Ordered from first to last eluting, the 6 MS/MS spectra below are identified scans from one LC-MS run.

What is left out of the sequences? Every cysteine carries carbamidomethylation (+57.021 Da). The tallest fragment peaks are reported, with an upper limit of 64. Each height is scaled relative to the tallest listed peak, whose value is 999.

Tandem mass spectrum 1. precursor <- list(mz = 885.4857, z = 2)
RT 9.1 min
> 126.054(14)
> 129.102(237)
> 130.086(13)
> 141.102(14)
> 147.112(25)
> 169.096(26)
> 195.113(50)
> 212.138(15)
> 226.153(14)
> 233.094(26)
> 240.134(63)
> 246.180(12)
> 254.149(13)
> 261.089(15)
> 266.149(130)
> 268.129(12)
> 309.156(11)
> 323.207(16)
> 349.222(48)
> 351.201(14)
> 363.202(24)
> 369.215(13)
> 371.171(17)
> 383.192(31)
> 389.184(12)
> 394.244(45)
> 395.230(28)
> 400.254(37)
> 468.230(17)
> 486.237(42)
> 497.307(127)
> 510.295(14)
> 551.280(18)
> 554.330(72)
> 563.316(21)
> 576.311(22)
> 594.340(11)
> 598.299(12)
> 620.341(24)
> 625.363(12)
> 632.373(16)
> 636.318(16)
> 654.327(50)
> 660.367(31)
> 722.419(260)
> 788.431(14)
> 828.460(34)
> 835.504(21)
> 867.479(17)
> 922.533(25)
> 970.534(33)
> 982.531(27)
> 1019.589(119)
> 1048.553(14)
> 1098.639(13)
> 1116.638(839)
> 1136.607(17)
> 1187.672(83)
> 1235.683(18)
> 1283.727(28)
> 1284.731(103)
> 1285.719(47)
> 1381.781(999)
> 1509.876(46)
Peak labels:
y1-H2O	129.102
y1-NH3	130.086
internal PA-CO	141.102
y1	147.112
internal PA	169.096
internal PP	195.113
internal KP	226.153
a2	233.094
y2	246.180
internal PGV	254.149
b2	261.089
internal PPA	266.149
internal GPPG	309.156
internal KPP	323.207
internal PPGV	351.201
internal PPAP	363.202
internal SLPA	369.215
b3-H2O	371.171
b3	389.184
internal KPPA	394.244
internal PPSL	395.230
y4	400.254
b9^2+	468.230
b4	486.237
y5	497.307
y11^2+	510.295
y6	554.330
internal PAPPSL	563.316
y13^2+	594.340
y7	625.363
b6-H2O	636.318
b6	654.327
y8	722.419
y9	835.504
y10	922.533
y11	1019.589
b10	1048.553
y12-H2O	1098.639
y12	1116.638
y13	1187.672
y14	1284.731
y15	1381.781
y16	1509.876
Proposed sequence: MEKPPAPPSLPAGPPGVK
Conf.: confident, 99%
Alternatives: nothing close
Molecular formula: C81H132N20O22S
Calculated mass: 1768.9546 Da
Cleavages seen: 15 of 17
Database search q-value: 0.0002

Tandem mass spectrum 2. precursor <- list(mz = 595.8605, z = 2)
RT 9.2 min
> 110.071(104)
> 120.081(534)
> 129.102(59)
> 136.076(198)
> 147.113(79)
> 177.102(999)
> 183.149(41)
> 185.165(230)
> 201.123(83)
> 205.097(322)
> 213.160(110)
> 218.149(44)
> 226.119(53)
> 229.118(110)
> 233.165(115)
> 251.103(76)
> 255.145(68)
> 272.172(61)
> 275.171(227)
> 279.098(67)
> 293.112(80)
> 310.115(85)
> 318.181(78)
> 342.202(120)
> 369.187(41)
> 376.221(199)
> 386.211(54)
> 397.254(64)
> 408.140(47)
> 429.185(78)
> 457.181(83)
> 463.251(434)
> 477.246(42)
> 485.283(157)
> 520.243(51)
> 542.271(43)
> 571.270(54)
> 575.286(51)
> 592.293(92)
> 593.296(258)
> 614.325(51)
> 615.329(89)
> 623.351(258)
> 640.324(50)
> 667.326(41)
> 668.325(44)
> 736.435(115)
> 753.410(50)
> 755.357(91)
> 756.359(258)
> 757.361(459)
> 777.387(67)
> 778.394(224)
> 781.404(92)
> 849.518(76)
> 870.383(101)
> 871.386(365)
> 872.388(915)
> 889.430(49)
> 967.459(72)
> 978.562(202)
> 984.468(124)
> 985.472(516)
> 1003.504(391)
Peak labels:
immonium H	110.071
y1-H2O	129.102
y1	147.113
a2	185.165
b2	213.160
b3	342.202
y3	397.254
y5	623.351
y6	736.435
y7	849.518
y8	978.562
Proposed sequence: IVEILPEHLK
Conf.: fairly confident, 90%
Alternatives: nothing close
Molecular formula: C56H95N13O15
Calculated mass: 1189.7071 Da
Cleavages seen: 6 of 9
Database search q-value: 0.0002

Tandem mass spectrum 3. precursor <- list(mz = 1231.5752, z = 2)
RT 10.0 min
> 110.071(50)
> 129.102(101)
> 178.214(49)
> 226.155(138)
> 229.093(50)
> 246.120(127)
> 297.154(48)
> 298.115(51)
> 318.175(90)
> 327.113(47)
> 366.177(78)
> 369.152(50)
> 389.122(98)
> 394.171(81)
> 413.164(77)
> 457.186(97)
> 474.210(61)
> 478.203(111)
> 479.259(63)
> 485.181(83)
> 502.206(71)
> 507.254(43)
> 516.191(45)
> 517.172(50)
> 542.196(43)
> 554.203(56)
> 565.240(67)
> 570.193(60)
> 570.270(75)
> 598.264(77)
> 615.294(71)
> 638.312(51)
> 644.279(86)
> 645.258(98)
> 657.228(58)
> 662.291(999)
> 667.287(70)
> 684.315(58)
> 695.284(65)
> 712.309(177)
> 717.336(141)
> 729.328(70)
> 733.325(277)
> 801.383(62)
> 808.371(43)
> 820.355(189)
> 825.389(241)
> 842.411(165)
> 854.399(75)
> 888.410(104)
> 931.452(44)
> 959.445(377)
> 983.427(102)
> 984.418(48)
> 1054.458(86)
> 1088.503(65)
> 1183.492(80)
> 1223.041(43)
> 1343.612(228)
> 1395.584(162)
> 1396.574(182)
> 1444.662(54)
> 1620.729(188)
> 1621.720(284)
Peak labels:
y1-H2O	129.102
internal PK	226.155
b3	229.093
y3	318.175
b4	389.122
internal PDEA	413.164
a5	474.210
y4	478.203
b5-NH3	485.181
b5	502.206
y5	565.240
b6-NH3	598.264
b6	615.294
internal PKPDEA	638.312
y6-H2O	644.279
y6-NH3	645.258
y6	662.291
b7-NH3	712.309
b7	729.328
y7	733.325
y8	820.355
b8-NH3	825.389
b8	842.411
y9	983.427
y10	1054.458
y11	1183.492
prec-NH3^2+	1223.041
y13	1395.584
y15	1620.729
y15 iso1	1621.720
Proposed sequence: GGNCLLNIPKPDEAYSAPSCGNK
Conf.: confident, 99%
Alternatives: nothing close
Molecular formula: C103H164N30O36S2
Calculated mass: 2461.1366 Da
Cleavages seen: 16 of 22
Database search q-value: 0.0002

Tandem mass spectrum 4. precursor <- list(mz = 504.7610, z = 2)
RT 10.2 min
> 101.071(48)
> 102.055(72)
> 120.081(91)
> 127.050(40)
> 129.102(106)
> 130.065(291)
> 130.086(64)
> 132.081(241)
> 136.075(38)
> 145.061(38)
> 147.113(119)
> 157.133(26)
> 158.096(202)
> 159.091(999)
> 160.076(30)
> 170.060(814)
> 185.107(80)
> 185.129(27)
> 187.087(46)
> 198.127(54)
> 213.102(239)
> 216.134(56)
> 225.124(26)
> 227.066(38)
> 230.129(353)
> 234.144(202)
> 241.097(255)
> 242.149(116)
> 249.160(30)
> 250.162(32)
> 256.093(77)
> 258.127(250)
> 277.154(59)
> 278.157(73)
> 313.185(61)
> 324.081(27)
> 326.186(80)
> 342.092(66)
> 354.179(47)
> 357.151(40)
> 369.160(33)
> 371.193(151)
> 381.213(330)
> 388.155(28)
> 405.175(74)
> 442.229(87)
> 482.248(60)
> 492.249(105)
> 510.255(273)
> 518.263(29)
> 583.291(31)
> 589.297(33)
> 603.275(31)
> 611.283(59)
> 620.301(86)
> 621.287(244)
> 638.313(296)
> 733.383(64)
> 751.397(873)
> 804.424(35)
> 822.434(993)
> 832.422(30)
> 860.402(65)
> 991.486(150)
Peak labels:
immonium Q	101.071
immonium E	102.055
immonium F	120.081
y1-H2O	129.102
y1-NH3	130.086
y1	147.113
internal AL-CO	157.133
immonium W	159.091
internal AL	185.129
y2-H2O	216.134
a2	230.129
y2	234.144
internal LQ	242.149
internal ALQ	313.185
internal LQE	371.193
y3	381.213
internal QEF	405.175
internal ALQE	442.229
y4-H2O	492.249
y4	510.255
internal LQEF	518.263
b5-NH3	611.283
y5-H2O	620.301
y5-NH3	621.287
y5	638.313
y6-H2O	733.383
y6	751.397
y7-H2O	804.424
y7	822.434
Proposed sequence: WALQEFSK
Conf.: confident, 99%
Alternatives: nothing close
Molecular formula: C48H69N11O13
Calculated mass: 1007.5076 Da
Cleavages seen: 7 of 7
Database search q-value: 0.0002

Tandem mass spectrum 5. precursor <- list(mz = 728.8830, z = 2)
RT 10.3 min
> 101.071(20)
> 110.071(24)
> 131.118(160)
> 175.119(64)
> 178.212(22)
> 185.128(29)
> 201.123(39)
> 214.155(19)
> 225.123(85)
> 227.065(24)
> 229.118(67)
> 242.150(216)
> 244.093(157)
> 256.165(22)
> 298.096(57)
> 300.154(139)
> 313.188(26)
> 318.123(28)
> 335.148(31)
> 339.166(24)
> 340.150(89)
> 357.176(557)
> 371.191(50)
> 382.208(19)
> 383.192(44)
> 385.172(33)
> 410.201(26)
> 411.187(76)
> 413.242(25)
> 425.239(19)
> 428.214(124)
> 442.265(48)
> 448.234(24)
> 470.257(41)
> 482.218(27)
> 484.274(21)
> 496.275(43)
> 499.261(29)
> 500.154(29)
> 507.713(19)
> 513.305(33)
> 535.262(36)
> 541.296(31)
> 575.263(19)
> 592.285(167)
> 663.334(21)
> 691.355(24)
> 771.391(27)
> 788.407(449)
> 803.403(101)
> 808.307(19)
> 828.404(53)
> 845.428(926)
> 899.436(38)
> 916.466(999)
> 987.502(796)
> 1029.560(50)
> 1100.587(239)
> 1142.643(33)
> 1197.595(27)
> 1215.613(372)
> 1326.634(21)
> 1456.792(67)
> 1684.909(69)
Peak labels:
immonium Q	101.071
y1	175.119
internal LA	185.128
internal SL	201.123
a2	214.155
b2-NH3	225.123
internal DL	229.118
b2	242.150
internal QD	244.093
internal LAA	256.165
internal DLA	300.154
internal LAAG	313.188
y2-NH3	318.123
y2	335.148
b3-H2O	339.166
b3-NH3	340.150
b3	357.176
internal DLAA	371.191
internal QDLA	428.214
a4	442.265
y3	448.234
b4	470.257
a5	513.305
y4	535.262
b5	541.296
y5-NH3	575.263
y5	592.285
y13-H2O^2+	663.334
y6	691.355
y7	788.407
y8-NH3	828.404
y8	845.428
y9-NH3	899.436
y9	916.466
y10	987.502
y11	1100.587
y12-H2O	1197.595
y12	1215.613
y13-NH3	1326.634
Proposed sequence: LQDLAAGPVGSLCR
Conf.: confident, 99%
Alternatives: nothing close
Molecular formula: C61H105N19O20S
Calculated mass: 1455.7504 Da
Cleavages seen: 12 of 13
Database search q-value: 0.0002

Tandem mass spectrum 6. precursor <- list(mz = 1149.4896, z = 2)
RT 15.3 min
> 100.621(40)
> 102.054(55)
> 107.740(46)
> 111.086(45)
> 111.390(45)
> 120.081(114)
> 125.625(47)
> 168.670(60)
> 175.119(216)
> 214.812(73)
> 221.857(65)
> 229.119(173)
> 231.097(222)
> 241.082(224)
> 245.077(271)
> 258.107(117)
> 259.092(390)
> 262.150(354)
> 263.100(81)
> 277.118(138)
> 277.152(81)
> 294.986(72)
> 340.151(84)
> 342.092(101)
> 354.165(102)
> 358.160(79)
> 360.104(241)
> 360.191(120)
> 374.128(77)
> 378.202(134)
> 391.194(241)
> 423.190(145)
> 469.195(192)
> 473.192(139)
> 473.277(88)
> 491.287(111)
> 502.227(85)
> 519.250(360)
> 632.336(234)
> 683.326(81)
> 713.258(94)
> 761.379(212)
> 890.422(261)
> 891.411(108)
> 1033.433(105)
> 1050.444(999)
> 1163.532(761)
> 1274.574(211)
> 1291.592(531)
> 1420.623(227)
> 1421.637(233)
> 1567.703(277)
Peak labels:
a1	102.054
immonium F	120.081
y1	175.119
internal LD	229.119
a2	231.097
b2-H2O	241.082
internal DE	245.077
internal EQ	258.107
b2	259.092
y2	262.150
internal DF	263.100
internal FE	277.118
internal ELD-H2O	340.151
internal DED-H2O	342.092
b3-H2O	354.165
internal ELD	358.160
internal DED	360.104
y3	391.194
b4-H2O	469.195
y4-NH3	502.227
y4	519.250
y5	632.336
b6-H2O	713.258
y6	761.379
y7	890.422
y8-NH3	1033.433
y8	1050.444
y9	1163.532
y10-NH3	1274.574
y10	1291.592
y11	1420.623
y11 iso1	1421.637
y12	1567.703
Proposed sequence: EELDEDFEQLCEEIQESR
Conf.: confident, 99%
Alternatives: nothing close
Molecular formula: C94H144N24O41S
Calculated mass: 2296.9642 Da
Cleavages seen: 13 of 17
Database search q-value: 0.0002

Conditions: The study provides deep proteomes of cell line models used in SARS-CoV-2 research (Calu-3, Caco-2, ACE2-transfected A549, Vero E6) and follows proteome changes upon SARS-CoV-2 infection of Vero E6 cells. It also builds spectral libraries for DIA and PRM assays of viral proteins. Digestion enzyme: trypsin. The instrument was Orbitrap Fusion Lumos.